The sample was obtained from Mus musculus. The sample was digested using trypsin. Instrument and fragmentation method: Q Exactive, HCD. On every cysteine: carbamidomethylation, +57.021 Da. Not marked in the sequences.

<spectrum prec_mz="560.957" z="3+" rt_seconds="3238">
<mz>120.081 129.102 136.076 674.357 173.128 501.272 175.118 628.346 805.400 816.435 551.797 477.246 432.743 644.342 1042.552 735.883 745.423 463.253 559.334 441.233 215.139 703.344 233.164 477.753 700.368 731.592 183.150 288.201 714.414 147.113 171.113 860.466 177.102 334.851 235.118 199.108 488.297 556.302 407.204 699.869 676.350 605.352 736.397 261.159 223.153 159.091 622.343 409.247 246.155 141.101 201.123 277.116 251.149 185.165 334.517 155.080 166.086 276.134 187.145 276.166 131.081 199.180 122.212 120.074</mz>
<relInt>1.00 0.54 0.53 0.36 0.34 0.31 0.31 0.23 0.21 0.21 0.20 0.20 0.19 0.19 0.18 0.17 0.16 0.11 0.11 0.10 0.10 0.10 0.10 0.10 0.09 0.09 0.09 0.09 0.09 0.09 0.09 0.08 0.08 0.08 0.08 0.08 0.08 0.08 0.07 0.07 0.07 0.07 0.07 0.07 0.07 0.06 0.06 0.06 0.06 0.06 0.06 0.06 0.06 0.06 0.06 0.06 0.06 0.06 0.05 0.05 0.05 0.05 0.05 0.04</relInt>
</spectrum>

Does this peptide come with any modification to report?
Yes, specifically a diglycine remnant of ubiquitin on K11.

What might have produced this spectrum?
KVQIFEMMDAK[+114.0429]AR [0.99]

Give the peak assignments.
y1	175.118
y2	246.155
y3	488.297
y4	559.334
y5	674.357
y6	805.400
b6	745.423
Imm-F	120.081

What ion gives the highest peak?
The peak at m/z 120.081 is the ion Imm-F, which here means the immonium ion of phenylalanine.

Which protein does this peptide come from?
Serine/threonine-protein kinase Nek6 (Nek6, Q9ES70), residues 75 to 87.